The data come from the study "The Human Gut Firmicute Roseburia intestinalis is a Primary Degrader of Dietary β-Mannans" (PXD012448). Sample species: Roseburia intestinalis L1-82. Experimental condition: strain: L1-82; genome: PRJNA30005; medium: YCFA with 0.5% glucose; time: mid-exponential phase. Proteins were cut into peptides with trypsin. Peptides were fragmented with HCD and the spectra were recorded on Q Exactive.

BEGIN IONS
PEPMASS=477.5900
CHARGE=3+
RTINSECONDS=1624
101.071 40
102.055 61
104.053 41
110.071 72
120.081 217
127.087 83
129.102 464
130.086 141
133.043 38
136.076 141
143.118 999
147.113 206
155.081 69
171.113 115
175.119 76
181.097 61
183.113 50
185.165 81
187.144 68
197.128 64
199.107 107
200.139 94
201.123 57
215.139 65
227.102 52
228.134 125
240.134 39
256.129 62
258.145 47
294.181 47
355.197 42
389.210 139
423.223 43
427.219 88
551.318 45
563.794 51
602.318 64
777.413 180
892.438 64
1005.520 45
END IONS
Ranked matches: {"(+57.02)-LGPTLDPEKFEK": "85%", "anything else": "15%"}
Mods: carbamidomethylation on the N-terminus
Chemical formula: C65H103N15O21
Calculated monoisotopic mass: 1429.7453 Da
Explained intensity: 84%
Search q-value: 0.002
Marked peaks: 147.113 y(1), 423.223 y(3), 551.318 y(4), 777.413 y(6), 389.210 y(6)++, 892.438 y(7), 1005.520 y(8), 602.318 y(10)++, 171.113 b(1), 228.134 b(2), 129.102 y(1)-H2O, 130.086 y(1)-NH3, 258.145 y(2)-H2O, 143.118 a(1), 200.139 a(2), 127.087 internal GP-CO, 155.081 internal GP, 181.097 internal PT-H2O, 187.144 internal TL-CO, 197.128 internal TL-H2O, 199.107 internal PT, 215.139 internal TL, 227.102 internal PE, 256.129 internal GPT, 355.197 internal PEK, 427.219 internal PTLD, 102.055 imm. E, 120.081 imm. F